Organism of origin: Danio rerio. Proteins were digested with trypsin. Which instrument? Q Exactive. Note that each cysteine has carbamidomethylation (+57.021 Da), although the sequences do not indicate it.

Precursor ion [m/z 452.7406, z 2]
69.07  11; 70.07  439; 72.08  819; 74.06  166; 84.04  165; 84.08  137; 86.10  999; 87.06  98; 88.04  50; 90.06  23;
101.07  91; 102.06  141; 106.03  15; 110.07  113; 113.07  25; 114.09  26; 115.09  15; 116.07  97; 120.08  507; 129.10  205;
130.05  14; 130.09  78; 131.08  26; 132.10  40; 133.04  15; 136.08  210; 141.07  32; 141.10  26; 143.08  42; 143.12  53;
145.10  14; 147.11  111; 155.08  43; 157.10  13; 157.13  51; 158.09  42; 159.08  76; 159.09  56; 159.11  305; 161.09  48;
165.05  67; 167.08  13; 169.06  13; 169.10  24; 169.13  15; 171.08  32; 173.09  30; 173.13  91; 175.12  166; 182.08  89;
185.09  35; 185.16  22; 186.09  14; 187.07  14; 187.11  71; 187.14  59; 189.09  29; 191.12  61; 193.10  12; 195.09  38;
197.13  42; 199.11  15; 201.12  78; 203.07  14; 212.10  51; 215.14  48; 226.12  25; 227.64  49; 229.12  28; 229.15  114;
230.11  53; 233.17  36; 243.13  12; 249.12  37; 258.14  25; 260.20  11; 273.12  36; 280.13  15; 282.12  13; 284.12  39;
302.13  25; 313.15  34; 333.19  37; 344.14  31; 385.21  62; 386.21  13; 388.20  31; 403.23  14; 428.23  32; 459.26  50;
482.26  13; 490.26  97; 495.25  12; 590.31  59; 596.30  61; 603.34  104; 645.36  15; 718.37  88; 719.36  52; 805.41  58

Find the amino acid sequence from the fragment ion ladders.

Charge 2+ and m/z 452.7406 put the neutral mass of the precursor at 903.467 Da.

y series from the C-terminal end, starting value H2O + H+ (19.018):
y1 175.12: +156.10 = R
y3 403.23: +228.11 = a gap that fits D + L/I, or E + V, or M + P (order open)
y4 490.26: +87.03 = S
y5 603.34: +113.08 = L/I
y6 718.37: +115.03 = D
y7 805.41: +87.04 = S
Gap from the last y ion to MH+: 99.06 = V

With a proton (1.007) as the starting point, the b ladder from the N-terminus reads:
b2 187.11: +186.10 = a gap that fits S + V (order open)
b3 302.13: +115.02 = D

From these steps alone: VSDLS<gap 228.11>R. Mass does not tell L from I, so L stands for either.

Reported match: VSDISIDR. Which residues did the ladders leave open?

228.11: ID, 228.111 by calculation
The whole peptide comes to 903.466 Da, against 903.467 measured.

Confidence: very high
Assigned peaks:
- 72.08: immonium V
- 86.10: immonium L/I
- 88.04: immonium D
- 158.09: y(1)-NH3
- 159.11: a(2)
- 169.10: b(2)-H2O
- 175.12: y(1)
- 187.11: b(2)
- 273.12: y(2)-NH3
- 284.12: b(3)-H2O
- 302.13: b(3)
- 386.21: y(3)-NH3
- 403.23: y(3)
- 490.26: y(4)
- 603.34: y(5)
- 718.37: y(6)
- 805.41: y(7)